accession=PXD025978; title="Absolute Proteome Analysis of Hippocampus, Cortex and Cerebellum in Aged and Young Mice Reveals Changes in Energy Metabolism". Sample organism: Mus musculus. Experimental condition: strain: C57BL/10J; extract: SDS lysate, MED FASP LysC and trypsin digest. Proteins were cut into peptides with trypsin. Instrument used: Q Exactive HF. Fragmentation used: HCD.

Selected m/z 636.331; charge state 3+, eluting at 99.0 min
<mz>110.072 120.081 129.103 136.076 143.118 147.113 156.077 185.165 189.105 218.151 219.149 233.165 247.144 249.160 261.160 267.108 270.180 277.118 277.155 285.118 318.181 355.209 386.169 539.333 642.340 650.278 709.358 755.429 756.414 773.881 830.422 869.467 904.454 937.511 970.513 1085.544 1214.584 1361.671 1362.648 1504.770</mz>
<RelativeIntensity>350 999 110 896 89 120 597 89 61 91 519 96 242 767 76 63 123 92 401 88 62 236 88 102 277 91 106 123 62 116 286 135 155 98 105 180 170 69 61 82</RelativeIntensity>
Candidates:
1) YLVGLFEDTNLCAIHAK | 0.99
Molecular formula: C87H135N21O25S
Intensity explained: 65%
Cleavages seen: 11 of 16
What each peak is: 147.11 (y(1)); 218.15 (y(2)); 355.21 (y(3)); 539.33 (y(5)); 642.34 (y(6)); 755.43 (y(7)); 869.47 (y(8)); 970.51 (y(9)); 1085.54 (y(10)); 1214.58 (y(11)); 277.16 (b(2)); 129.10 (y(1)-H2O); 249.16 (a(2)); 233.17 (internal LF-CO); 261.16 (internal LF); 270.18 (internal LVG); 277.12 (internal FE); 318.18 (internal GLF); 110.07 (H immonium); 120.08 (F immonium); 136.08 (Y immonium)